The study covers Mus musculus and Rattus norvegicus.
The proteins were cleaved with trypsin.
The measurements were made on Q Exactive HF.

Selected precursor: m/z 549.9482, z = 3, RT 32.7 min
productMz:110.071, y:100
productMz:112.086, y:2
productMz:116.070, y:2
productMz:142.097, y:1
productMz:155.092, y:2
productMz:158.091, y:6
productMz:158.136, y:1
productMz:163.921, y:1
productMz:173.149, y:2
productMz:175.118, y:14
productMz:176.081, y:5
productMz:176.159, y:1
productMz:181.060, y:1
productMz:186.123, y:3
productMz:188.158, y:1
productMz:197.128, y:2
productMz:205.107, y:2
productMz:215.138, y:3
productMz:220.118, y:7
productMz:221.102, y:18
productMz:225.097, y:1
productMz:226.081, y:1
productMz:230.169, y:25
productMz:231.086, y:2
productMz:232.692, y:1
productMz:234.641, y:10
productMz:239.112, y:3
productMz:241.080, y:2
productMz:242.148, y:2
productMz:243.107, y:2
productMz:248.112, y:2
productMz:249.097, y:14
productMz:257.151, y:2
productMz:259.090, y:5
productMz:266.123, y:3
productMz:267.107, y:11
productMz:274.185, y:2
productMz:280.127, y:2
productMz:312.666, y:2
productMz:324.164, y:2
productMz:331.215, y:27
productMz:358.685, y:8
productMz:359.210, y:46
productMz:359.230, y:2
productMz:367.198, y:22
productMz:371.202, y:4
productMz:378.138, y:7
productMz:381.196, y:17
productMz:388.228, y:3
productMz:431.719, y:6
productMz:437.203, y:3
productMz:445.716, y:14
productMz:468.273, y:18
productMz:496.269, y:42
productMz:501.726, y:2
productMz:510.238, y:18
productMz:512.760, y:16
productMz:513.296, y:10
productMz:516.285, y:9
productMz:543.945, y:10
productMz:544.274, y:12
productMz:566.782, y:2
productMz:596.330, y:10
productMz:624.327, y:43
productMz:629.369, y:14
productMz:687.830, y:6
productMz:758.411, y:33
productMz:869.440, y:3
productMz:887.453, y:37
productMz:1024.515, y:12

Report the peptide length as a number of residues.
It has 11 residues.

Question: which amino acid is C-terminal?
It is arginine (R).

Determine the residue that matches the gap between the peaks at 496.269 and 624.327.
Gap 128.058: glutamine (Q), residue mass 128.059.

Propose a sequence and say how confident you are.
[TMT6plex]-EHQHEEIQNVR
Confidence: confident
Alternatives: none found

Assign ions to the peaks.
y1 = 175.118; y2 = 274.185; y3 = 388.228; y4 = 516.285; y5 = 629.369; y6 = 758.411; y7 = 887.453; y8 = 1024.515; y8(2+) = 512.760; b1 = 359.210; b2 = 496.269; b3 = 624.327; b3(2+) = 312.666; b4(2+) = 381.196; b5(2+) = 445.716; b6(2+) = 510.238; b7(2+) = 566.782; b9(2+) = 687.830; y1-17 = 158.091; y3-17 = 371.202; y7-18 = 869.440; b5-17(2+) = 437.203; b6-17(2+) = 501.726; a1 = 331.215; a2 = 468.273; a3 = 596.330; precursor-18(3+) = 543.945; precursor-17(3+) = 544.274; int(HE-28) = 239.112; int(EE-18) = 241.080; int(IQ) = 242.148; int(QN) = 243.107; int(HE-18) = 249.097; int(EE) = 259.090; int(HQ) = 266.123; int(HE) = 267.107; imm H = 110.071; imm R-17 = 112.086; cleaved tag = 230.169